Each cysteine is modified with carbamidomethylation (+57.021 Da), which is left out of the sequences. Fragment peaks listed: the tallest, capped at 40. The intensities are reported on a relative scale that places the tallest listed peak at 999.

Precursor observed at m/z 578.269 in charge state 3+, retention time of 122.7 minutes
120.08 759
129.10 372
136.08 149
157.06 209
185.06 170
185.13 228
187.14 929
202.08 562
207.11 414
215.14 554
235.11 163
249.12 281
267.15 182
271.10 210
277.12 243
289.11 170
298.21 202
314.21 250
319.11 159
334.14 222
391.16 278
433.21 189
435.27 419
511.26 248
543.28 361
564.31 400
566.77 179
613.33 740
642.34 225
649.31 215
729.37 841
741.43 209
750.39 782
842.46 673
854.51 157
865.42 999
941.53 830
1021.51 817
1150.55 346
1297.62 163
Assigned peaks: 185.13 -> y1, 298.21 -> y2, 435.27 -> y3, 564.31 -> y4, 750.39 -> y5, 865.42 -> y6, 433.21 -> y6++, 1021.51 -> y8, 511.26 -> y8++, 1150.55 -> y9, 1297.62 -> y10, 649.31 -> y10++, 202.08 -> b2, 289.11 -> b3, 185.06 -> b2-NH3, 271.10 -> b3-H2O, 207.11 -> internal SF-CO, 235.11 -> internal SF, 249.12 -> internal FE-CO, 277.12 -> internal FE, 334.14 -> internal FEG, 120.08 -> immonium F
Match: SNSFFEGVDWEHIR[Label:13C(6)15N(4)], probability 99%
Formula: C72[13C]6H107N17[15N]4O24
Theoretical neutral mass: 1731.7881 Da
Backbone bonds with an ion: 11 of 13
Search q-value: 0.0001
Protein: Serine/threonine-protein kinase 38 (STK38, Q15208)
Location: 378-391
Protein's organism: Homo sapiens
Neutral mass: 1731.785 Da
Stretches of unproven order: S1-N2, G7-V8

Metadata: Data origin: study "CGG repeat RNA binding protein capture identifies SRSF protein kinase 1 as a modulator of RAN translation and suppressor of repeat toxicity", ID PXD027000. In terms of species, the sample is from Homo sapiens. Recorded for this sample: strain: HEK293T; material: cells; extract: FLAG pull-down of PP7-tagged RNA. The digestion used trypsin. Instrument used: Orbitrap Fusion. Fragmentation used: HCD.